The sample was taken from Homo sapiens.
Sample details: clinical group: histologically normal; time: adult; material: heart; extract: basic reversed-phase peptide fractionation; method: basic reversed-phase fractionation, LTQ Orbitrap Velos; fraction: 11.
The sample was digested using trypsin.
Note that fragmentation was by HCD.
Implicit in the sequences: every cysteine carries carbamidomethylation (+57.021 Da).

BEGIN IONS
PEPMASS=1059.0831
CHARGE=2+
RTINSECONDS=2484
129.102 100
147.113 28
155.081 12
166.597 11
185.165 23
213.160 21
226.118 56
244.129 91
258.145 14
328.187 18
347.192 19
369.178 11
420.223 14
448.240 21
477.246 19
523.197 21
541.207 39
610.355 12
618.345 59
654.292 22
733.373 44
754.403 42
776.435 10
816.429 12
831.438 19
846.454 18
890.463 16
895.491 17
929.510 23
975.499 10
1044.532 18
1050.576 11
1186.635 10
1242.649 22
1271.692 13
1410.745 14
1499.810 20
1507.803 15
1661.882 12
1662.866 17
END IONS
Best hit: VLDKPGPPAGPLEIN[Deamidated]GLTAEK, probability 99%
Mods: deamidation on N15; Formula: C95H157N23O31; Bonds covered: 13 of 20; Protein match: Titin (TTN, Q8WZ42); Protein positions: 26806-26826; Precursor neutral mass: 2116.152 Da; Residues whose order the peaks leave open: V1-L2, P5-G6, P8-A9, G10-L12, G16-L17, A19-E20
Annotated peaks: {"129.102": "y1-H2O+", "147.113": "y1+", "155.081": "internal-PG", "185.165": "a2+", "213.160": "b2+", "226.118": "internal-PAG", "244.129": "internal-DK", "258.145": "y2-H2O+", "328.187": "b3+", "347.192": "y3+", "420.223": "internal-PGPPA", "448.240": "y4+", "477.246": "internal-PGPPAG", "610.355": "b6+", "618.345": "y6+", "733.373": "y7+", "754.403": "y15++", "831.438": "y17++", "846.454": "y8+", "895.491": "y18++", "975.499": "y9+", "1242.649": "y12+", "1271.692": "b13+", "1410.745": "y14+", "1499.810": "b15+", "1507.803": "y15+", "1661.882": "y17+"}